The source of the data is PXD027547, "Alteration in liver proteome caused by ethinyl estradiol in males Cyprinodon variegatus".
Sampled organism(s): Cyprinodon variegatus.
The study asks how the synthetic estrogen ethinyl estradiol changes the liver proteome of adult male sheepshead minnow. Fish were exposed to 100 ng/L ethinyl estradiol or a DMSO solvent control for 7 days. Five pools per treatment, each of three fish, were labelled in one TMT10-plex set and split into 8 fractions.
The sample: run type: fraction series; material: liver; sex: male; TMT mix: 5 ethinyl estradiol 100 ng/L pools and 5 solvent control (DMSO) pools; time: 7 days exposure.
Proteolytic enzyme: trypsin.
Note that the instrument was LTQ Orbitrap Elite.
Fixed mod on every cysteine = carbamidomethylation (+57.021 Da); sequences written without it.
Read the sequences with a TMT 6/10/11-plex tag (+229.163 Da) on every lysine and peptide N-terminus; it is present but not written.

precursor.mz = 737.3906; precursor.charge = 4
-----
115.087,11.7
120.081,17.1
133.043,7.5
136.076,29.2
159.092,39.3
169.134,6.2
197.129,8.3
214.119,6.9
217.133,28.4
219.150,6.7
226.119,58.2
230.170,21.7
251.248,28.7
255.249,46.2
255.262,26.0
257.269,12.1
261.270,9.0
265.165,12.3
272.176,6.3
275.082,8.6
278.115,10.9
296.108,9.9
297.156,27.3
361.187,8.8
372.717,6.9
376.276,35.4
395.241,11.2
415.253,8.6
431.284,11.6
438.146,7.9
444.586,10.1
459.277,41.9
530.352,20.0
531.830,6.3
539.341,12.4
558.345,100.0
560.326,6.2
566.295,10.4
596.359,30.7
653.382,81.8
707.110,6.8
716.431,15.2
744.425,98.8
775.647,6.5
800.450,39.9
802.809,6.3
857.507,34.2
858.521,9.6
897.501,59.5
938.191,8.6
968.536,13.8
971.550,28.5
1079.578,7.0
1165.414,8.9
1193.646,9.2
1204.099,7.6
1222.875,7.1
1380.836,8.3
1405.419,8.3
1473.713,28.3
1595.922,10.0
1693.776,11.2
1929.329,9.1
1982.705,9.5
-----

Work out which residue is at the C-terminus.
Lysine, K.

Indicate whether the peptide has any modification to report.
No, nothing to report.

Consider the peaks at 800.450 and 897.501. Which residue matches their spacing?
A difference of 97.051 is observed; it matches proline (P), residue mass 97.053.

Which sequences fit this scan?
AGTVWINCYNVFVPQAPFGGYK
Confidence: 99%
Could also be: -

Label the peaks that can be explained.
558.345,b4
744.425,b5
653.382,y4
897.501,y6
226.119,PQ internal
459.277,b3
800.450,y5
159.092,Imm-W
376.276,y1
857.507,b6
596.359,y3
136.076,Imm-Y
971.550,b7
297.156,PQA internal
230.170,whole tag
530.352,a4
120.081,Imm-F
716.431,a5
968.536,y7
539.341,y2
431.284,a3
278.115,YN internal
1193.646,y9
361.187,NVF internal
275.082,NC internal
197.129,VP internal
438.146,NCY internal
133.043,Imm-C(cam)
1079.578,y8-17
214.119,NV internal
169.134,VP-28 internal